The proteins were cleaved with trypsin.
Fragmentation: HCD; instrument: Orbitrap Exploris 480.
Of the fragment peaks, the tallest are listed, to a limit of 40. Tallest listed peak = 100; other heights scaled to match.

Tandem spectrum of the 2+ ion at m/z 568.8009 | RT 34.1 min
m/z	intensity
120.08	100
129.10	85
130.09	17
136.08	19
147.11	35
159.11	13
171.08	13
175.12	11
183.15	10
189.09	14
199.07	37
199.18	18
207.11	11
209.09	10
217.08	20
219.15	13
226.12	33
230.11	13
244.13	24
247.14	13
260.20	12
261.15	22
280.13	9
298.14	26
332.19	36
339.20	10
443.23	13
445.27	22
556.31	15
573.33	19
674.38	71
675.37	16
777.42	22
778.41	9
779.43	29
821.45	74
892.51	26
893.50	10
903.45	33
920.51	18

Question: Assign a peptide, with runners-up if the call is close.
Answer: ESVFTQIANK
Estimated probability: 0.99

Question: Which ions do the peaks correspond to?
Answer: y1 (147.11); y2 (261.15); y3 (332.19); y4 (445.27); y5 (573.33); y6 (674.38); y7 (821.45); y8 (920.51); b2 (217.08); y1-H2O (129.10); y1-NH3 (130.09); y2-NH3 (244.13); y5-NH3 (556.31); b2-H2O (199.07); b3-H2O (298.14); a2 (189.09); int. VF-CO (219.15); int. TQ (230.11); int. VF (247.14); immonium F (120.08)